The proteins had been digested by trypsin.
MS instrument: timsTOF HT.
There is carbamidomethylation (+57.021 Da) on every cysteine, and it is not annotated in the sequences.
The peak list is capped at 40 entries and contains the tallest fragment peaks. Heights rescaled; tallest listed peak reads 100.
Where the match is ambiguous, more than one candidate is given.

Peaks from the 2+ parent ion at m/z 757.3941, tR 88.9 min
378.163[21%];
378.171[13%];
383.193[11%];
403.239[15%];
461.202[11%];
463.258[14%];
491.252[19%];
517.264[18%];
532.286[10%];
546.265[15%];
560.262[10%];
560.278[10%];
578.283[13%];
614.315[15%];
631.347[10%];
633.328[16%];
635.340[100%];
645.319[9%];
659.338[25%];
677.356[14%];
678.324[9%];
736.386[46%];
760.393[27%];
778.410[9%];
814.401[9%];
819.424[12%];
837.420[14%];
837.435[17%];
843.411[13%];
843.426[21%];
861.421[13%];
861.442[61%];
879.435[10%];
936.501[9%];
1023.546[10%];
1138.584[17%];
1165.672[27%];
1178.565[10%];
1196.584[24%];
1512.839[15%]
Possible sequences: {"VDYLSVTTPYGISV": "99%"}
Formula: C70H108N14O23 | Error: +1.6 ppm | Intensity explained: 61% | Cleavages seen: 7 of 13 | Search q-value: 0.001 | Protein match: Capsid and scaffold protein (A0A6M4B771) | Protein positions: 270-283 | Peptide ends: one end was not made by the enzyme
Labelled peaks: 378.163 (b3) | 463.258 (a4) | 491.252 (b4) | 560.278 (b5-H2O) | 578.283 (b5) | 635.340 (y6) | 659.338 (b6-H2O) | 677.356 (b6) | 736.386 (y7) | 760.393 (b7-H2O) | 778.410 (b7) | 819.424 (y8-H2O) | 837.435 (y8) | 861.442 (b8-H2O) | 879.435 (b8) | 936.501 (y9) | 1023.546 (y10) | 1178.565 (b11-H2O) | 1196.584 (b11)